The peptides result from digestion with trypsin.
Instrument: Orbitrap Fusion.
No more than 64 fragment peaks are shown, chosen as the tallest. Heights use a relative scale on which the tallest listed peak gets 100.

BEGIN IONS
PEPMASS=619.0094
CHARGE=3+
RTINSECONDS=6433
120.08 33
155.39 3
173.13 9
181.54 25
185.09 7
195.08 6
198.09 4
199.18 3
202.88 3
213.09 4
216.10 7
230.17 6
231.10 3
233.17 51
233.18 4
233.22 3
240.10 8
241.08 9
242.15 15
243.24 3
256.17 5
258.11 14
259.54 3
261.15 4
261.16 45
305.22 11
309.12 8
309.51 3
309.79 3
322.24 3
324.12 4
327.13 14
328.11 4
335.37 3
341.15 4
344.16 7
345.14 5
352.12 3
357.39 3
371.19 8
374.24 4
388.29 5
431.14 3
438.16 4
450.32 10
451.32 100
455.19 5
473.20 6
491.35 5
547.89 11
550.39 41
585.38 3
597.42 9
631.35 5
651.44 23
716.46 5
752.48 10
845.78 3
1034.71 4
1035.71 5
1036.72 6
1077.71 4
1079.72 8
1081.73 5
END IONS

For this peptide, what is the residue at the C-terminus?
Residue: lysine (K).

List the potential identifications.
FLLQESQQETTVK(tmtpro)
Confidence in the match: confident

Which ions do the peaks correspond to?
immonium F	120.08
internal-SQ-H2O	198.09
internal-ET-H2O	213.09
internal-SQ	216.10
internal-ET	231.10
a2	233.17
internal-QE-H2O	240.10
internal-LQ	242.15
internal-QE	258.11
b2	261.16
cleaved tag	305.22
internal-QES-H2O	327.13
internal-SQQ	344.16
internal-QES	345.14
internal-LQE	371.19
b3	374.24
y1	451.32
internal-QESQ	473.20
y2	550.39
b5	631.35
y3	651.44
y4	752.48